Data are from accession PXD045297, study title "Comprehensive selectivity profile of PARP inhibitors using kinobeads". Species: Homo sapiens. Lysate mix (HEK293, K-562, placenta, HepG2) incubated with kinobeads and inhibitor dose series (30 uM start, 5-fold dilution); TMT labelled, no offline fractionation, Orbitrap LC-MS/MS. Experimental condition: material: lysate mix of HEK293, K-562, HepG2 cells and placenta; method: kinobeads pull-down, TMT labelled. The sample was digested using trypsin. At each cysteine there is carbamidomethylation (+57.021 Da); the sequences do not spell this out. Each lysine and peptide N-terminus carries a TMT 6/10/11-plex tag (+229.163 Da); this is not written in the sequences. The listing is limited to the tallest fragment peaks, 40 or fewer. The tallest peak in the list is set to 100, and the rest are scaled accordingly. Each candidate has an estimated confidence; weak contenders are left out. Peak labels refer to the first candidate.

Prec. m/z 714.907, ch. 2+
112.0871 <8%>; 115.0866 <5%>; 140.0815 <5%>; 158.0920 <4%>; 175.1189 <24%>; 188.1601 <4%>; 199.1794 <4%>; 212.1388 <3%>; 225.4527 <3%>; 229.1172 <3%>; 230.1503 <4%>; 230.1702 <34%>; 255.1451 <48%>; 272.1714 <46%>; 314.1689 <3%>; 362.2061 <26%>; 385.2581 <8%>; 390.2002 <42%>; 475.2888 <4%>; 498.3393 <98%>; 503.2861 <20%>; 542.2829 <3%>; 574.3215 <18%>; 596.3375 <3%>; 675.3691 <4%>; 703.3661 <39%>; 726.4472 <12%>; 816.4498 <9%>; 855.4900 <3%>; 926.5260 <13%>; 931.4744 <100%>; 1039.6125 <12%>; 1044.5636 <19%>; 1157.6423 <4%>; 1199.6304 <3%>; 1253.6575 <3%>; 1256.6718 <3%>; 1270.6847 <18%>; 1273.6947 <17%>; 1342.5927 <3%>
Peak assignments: 175.12 is y1 +R; 272.17 is y2 +P; 385.26 is y3 +I; 498.34 is y4 +L; 726.45 is y6 +ID; 855.49 is y7 +E; 926.53 is y8 +A; 1039.61 is y9 +I; 390.20 is b1 +C; 503.29 is b2 +I; 574.32 is b3 +A; 703.37 is b4 +E; 816.45 is b5 +I; 931.47 is b6 +D; 1044.56 is b7 +L; 1157.64 is b8 +I; 158.09 is y1-17; 255.15 is y2-17; 596.34 is y5-17; 362.21 is a1; 475.29 is a2; 675.37 is a4; 229.12 is internal ID; 314.17 is internal IAE; 112.09 is imm(R-17); 230.17 is cleaved tag
First choice: CIAEIDLIPR
Est. probability: 0.99
Competing matches: none
Elemental formula: C60[13C]4H110N15[15N]O18S | Theoretical neutral mass: 1427.8009 Da | Intensity explained: 89% | Cleavages seen: 9 of 9 | Protein match: TGF-beta receptor type-1 (TGFBR1, P36897) | Protein positions: 71-80 | Taxon: Homo sapiens | Observed mass: 1427.799 Da | Specificity: one end was not made by the enzyme | Residues whose order the peaks leave open: none